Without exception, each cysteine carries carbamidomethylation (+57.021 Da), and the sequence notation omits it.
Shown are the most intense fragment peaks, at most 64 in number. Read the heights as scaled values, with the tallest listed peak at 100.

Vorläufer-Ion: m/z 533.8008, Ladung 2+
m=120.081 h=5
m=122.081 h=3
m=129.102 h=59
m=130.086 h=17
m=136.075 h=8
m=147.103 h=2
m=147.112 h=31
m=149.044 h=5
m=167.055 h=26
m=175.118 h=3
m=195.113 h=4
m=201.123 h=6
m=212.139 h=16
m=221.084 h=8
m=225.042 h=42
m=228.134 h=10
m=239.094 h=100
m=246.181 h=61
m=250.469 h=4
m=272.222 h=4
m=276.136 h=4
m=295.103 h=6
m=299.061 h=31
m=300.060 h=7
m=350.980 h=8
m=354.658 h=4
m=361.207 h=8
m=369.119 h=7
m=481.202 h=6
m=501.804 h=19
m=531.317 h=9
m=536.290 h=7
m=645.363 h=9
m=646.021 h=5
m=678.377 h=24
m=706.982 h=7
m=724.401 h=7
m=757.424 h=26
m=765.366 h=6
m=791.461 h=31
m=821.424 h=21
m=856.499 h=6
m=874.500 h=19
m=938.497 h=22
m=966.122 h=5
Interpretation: KM[+15.9949]IFGIDVK (99%)
Molecular formula: C49H83N11O13S
Calculated mass: 1065.5893 Da
Share of listed intensity explained: 53%
Backbone bonds with an ion: 7 of 8
Neutral mass: 1065.587 Da
Residues the ladder does not order: G5-I6
Fragment ions:
m=120.081 h=5 "Imm-F"
m=122.081 h=3 "?"
m=129.102 h=59 "y_1-H2O"
m=130.086 h=17 "y_1-NH3"
m=136.075 h=8 "?"
m=147.103 h=2 "?"
m=147.112 h=31 "y_1"
m=149.044 h=5 "?"
m=167.055 h=26 "?"
m=175.118 h=3 "?"
m=195.113 h=4 "?"
m=201.123 h=6 "?"
m=212.139 h=16 "b_2-CH4SO"
m=221.084 h=8 "?"
m=225.042 h=42 "?"
m=228.134 h=10 "?"
m=239.094 h=100 "?"
m=246.181 h=61 "y_2"
m=250.469 h=4 "?"
m=272.222 h=4 "?"
m=276.136 h=4 "b_2"
m=295.103 h=6 "?"
m=299.061 h=31 "?"
m=300.060 h=7 "?"
m=350.980 h=8 "?"
m=354.658 h=4 "?"
m=361.207 h=8 "y_3"
m=369.119 h=7 "?"
m=481.202 h=6 "?"
m=501.804 h=19 "p-CH4SO++"
m=531.317 h=9 "y_5"
m=536.290 h=7 "b_4"
m=645.363 h=9 "?"
m=646.021 h=5 "?"
m=678.377 h=24 "y_6"
m=706.982 h=7 "?"
m=724.401 h=7 "?"
m=757.424 h=26 "b_7-CH4SO"
m=765.366 h=6 "?"
m=791.461 h=31 "y_7"
m=821.424 h=21 "b_7"
m=856.499 h=6 "?"
m=874.500 h=19 "y_8-CH4SO"
m=938.497 h=22 "y_8"
m=966.122 h=5 "?"

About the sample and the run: Organism of origin: Homo sapiens. Spectra were acquired by HCD fragmentation.